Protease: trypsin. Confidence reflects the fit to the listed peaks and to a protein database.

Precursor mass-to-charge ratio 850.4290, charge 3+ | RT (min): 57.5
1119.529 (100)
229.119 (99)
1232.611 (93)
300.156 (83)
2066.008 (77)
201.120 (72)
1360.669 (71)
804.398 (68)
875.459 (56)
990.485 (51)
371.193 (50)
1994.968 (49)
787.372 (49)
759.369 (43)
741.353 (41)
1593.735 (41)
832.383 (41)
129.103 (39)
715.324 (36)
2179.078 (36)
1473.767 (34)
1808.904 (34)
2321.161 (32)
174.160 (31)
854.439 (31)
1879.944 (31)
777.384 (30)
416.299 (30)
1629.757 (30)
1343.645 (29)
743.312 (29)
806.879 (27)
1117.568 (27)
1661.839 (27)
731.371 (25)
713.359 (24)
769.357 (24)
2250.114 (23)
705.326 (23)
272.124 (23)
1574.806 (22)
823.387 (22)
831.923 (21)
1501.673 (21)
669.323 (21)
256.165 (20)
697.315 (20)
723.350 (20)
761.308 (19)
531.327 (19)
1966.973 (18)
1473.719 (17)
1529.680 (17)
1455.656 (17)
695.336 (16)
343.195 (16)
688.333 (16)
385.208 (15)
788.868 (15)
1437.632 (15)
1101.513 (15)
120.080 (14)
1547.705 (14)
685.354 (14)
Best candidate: VEAALADAFSTLQIEDASADDLRK
Posterior probability: 99%
Mods: none; Intensity explained: 54%; Bonds covered: 17 of 23; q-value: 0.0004; Order not shown by the fragments: V1-E2, A17-D20, L22-K24
Fragment ions:
120.08 immonium F
129.10 y1-H2O
229.12 b2
256.17 internal AAL
272.12 internal EAA
300.16 b3
343.20 a4
371.19 b4
385.21 internal EAAL
416.30 y3
531.33 y4
875.46 y8
990.49 y9
1101.51 y10-H2O
1119.53 y10
1232.61 y11
1343.65 y12-NH3
1360.67 y12
1473.77 y13
1574.81 y14
1661.84 y15
1808.90 y16
1879.94 y17
1994.97 y18
2066.01 y19
2179.08 y20
2250.11 y21
2321.16 y22